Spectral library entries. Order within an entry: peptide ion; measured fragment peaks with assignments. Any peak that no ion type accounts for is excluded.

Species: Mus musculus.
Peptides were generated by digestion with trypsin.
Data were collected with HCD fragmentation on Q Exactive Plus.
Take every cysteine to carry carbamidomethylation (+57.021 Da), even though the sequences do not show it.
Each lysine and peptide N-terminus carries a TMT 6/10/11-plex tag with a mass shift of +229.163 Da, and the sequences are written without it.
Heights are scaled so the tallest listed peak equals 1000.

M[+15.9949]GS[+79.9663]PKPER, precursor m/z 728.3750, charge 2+
112.087 <30> "Imm-R-NH3"
157.109 <15> "y1-H2O"
175.119 <143> "y1"
230.170 <116> "tag ion"
377.204 <17> "b1"
383.203 <17> "y3-H2O"
401.214 <165> "y3"
428.266 <29> "y5(2+)"
503.249 <225> "b3-H3PO4"
679.390 <1000> "precursor-H3PO4(2+)"
696.377 <533> "precursor-CH4SO(2+)"
719.367 <35> "precursor-H2O(2+)"
719.863 <37> "precursor-NH3(2+)"
838.500 <19> "y5-NH3"
855.524 <314> "y5"
981.564 <21> "y7-H3PO4"
991.534 <16> "b5-CH4SO"
1055.532 <17> "b5"
Est. probability: 95%

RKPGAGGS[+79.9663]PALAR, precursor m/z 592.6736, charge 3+
112.087 <12> "Imm-R-NH3"
158.092 <15> "y1-NH3"
175.119 <135> "y1"
229.130 <15> "y2-NH3"
230.170 <34> "tag ion"
246.156 <36> "y2"
358.271 <38> "a1"
359.241 <15> "y3"
372.267 <34> "b2(2+)"
386.269 <11> "b1"
510.302 <12> "y5-NH3"
513.336 <15> "b6(2+)"
527.330 <289> "y5"
560.014 <1000> "precursor-H3PO4(3+)"
576.356 <448> "b8-H3PO4(2+)"
586.669 <28> "precursor-H2O(3+)"
586.997 <56> "precursor-NH3(3+)"
646.887 <30> "y12-H3PO4(2+)"
660.402 <65> "b10-H3PO4(2+)"
709.390 <14> "b10(2+)"
716.938 <45> "b11-H3PO4(2+)"
935.517 <25> "y11-H3PO4"
Est. probability: 99%

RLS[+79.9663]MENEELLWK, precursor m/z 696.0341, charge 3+
102.056 <177> "Imm-E"
104.053 <48> "Imm-M"
159.092 <166> "Imm-W"
230.171 <619> "tag ion"
273.168 <59> "y2-NH3(2+)"
284.693 <112> "b3-H3PO4(2+)"
350.213 <71> "b4-H3PO4(2+)"
376.276 <1000> "y1"
414.733 <73> "b5-H3PO4(2+)"
471.755 <76> "b6-H3PO4(2+)"
520.745 <47> "b6(2+)"
536.276 <166> "b7-H3PO4(2+)"
562.356 <575> "y2"
585.264 <63> "b7(2+)"
600.799 <310> "b8-H3PO4(2+)"
648.346 <74> "b3-H2O"
649.788 <186> "b8(2+)"
657.343 <148> "b9-H3PO4(2+)"
675.441 <248> "y3"
706.337 <71> "b9(2+)"
Est. probability: 99%

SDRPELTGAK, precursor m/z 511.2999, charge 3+
102.055 <84> "Imm-E"
112.087 <103> "Imm-R-NH3"
230.170 <538> "tag ion"
294.669 <106> "b3(2+)"
334.681 <46> "b4-NH3(2+)"
376.275 <788> "y1"
407.716 <63> "b5(2+)"
432.228 <69> "b2"
447.313 <1000> "y2"
504.334 <149> "y3"
505.302 <63> "precursor-H2O(3+)"
550.836 <70> "y8(2+)"
571.303 <78> "b3-NH3"
605.384 <146> "y4"
718.470 <60> "y5"
797.401 <89> "b5-NH3"
Est. probability: 99%